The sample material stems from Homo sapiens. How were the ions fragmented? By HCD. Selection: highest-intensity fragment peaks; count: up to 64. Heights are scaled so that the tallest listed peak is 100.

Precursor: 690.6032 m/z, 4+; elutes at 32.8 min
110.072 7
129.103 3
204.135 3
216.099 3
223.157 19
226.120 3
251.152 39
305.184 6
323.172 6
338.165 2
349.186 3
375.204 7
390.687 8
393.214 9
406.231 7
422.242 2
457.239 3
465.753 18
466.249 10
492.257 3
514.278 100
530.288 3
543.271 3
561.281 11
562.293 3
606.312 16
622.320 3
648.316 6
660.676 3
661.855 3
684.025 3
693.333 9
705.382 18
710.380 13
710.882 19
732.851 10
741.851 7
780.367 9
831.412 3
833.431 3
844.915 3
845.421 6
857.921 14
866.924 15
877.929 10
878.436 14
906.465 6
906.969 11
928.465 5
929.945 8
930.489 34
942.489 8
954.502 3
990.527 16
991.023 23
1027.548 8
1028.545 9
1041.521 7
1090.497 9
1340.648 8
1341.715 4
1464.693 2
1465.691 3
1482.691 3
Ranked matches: {"HLPGSSNSPASAPHPPPTPPQVAETTGK": "99%"}
PTMs: none | Formula: C120H187N35O40 | Theoretical neutral mass: 2758.3675 Da | Precursor error: +5.9 ppm | Explained intensity: 77% | Backbone bonds with an ion: 15 of 27 | Measured neutral mass: 2758.384 Da
Labelled peaks:
mz,ion
204.135,y2 +GK
305.184,y3 +T
406.231,y4 +T
606.312,y6 +AE
705.382,y7 +V
833.431,y8 +Q
930.489,y9 +P
465.753,y9^2
1027.548,y10 +P
514.278,y10^2
661.855,y13^2 +PPT
710.380,y14^2 +P
906.465,y18^2
990.527,y20^2 +PA
660.676,y20^3
251.152,b2 +HL
492.257,b5 +PGS
693.333,b7 +SN
780.367,b8 +S
390.687,b8^2
1340.648,b14
866.924,b18^2
129.103,y1-H2O
457.239,y9-NH3^2
561.281,b6-H2O
338.165,b7-H2O^2
857.921,b18-H2O^2
223.157,a2
226.120,internal PQ
323.172,internal PPQ
393.214,internal PPPT
422.242,internal PPQV
622.320,internal PPQVAE
110.072,immonium H
710.882,y14^2 iso1
906.969,y18^2 iso1
991.023,y20^2 iso1
1028.545,y10 iso1